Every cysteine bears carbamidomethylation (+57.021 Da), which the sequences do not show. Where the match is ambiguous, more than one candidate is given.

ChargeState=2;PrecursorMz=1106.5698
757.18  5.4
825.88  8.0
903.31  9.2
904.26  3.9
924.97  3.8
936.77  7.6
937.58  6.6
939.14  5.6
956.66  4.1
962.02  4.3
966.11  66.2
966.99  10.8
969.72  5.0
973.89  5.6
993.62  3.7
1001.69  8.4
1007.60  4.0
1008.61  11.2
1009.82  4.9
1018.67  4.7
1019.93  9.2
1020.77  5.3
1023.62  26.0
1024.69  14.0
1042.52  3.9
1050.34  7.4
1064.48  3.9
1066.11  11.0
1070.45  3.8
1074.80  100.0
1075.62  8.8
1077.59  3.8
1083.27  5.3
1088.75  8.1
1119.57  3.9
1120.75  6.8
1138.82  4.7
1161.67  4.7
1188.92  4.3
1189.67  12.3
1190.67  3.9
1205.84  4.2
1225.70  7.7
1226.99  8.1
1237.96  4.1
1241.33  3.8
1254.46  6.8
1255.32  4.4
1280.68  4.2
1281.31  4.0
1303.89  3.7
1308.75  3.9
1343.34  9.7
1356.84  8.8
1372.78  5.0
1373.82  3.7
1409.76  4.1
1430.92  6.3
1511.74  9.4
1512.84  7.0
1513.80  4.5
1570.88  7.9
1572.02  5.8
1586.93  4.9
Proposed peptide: LPNGMITIM(ox)SDSPSPVGPVRK (possible, 50%); else LPNGM(ox)ITIMSDSPSPVGPVRK (unlikely, 35%)
Organism: Chlamydomonas reinhardtii | Precursor neutral mass: 2211.125 Da
Matched peaks, taking the likeliest candidate:
757.18  5.4 [n/a]
825.88  8.0 [n/a]
903.31  9.2 [n/a]
904.26  3.9 [n/a]
924.97  3.8 [n/a]
936.77  7.6 [y9]
937.58  6.6 [n/a]
939.14  5.6 [n/a]
956.66  4.1 [n/a]
962.02  4.3 [n/a]
966.11  66.2 [n/a]
966.99  10.8 [n/a]
969.72  5.0 [b9-H2O]
973.89  5.6 [n/a]
993.62  3.7 [n/a]
1001.69  8.4 [y19++]
1007.60  4.0 [n/a]
1008.61  11.2 [n/a]
1009.82  4.9 [n/a]
1018.67  4.7 [n/a]
1019.93  9.2 [n/a]
1020.77  5.3 [n/a]
1023.62  26.0 [y10]
1024.69  14.0 [y10 isotope]
1042.52  3.9 [n/a]
1050.34  7.4 [n/a]
1064.48  3.9 [n/a]
1066.11  11.0 [n/a]
1070.45  3.8 [n/a]
1074.80  100.0 [b10]
1075.62  8.8 [b10 isotope]
1077.59  3.8 [n/a]
1083.27  5.3 [n/a]
1088.75  8.1 [n/a]
1119.57  3.9 [n/a]
1120.75  6.8 [y11-H2O]
1138.82  4.7 [y11]
1161.67  4.7 [n/a]
1188.92  4.3 [n/a]
1189.67  12.3 [b11]
1190.67  3.9 [b11 isotope]
1205.84  4.2 [n/a]
1225.70  7.7 [y12]
1226.99  8.1 [n/a]
1237.96  4.1 [n/a]
1241.33  3.8 [n/a]
1254.46  6.8 [n/a]
1255.32  4.4 [n/a]
1280.68  4.2 [n/a]
1281.31  4.0 [n/a]
1303.89  3.7 [n/a]
1308.75  3.9 [n/a]
1343.34  9.7 [n/a]
1356.84  8.8 [b13-NH3]
1372.78  5.0 [y13]
1373.82  3.7 [n/a]
1409.76  4.1 [n/a]
1430.92  6.3 [n/a]
1511.74  9.4 [n/a]
1512.84  7.0 [n/a]
1513.80  4.5 [n/a]
1570.88  7.9 [n/a]
1572.02  5.8 [n/a]
1586.93  4.9 [y15]

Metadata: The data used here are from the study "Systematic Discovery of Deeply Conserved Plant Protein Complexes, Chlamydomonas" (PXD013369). Taxonomy: Chlamydomonas reinhardtii. Recorded for this sample: run type: fraction series; strain: UTEX 2337 (cell wall-less); material: whole cells; extract: nuclear extract (CelLytic PN kit); method: size exclusion fractionation (BioSep-SEC-s4000), Orbitrap Fusion; fraction: 34. Enzyme: trypsin. Fragment m/z values are accurate only to about 0.5.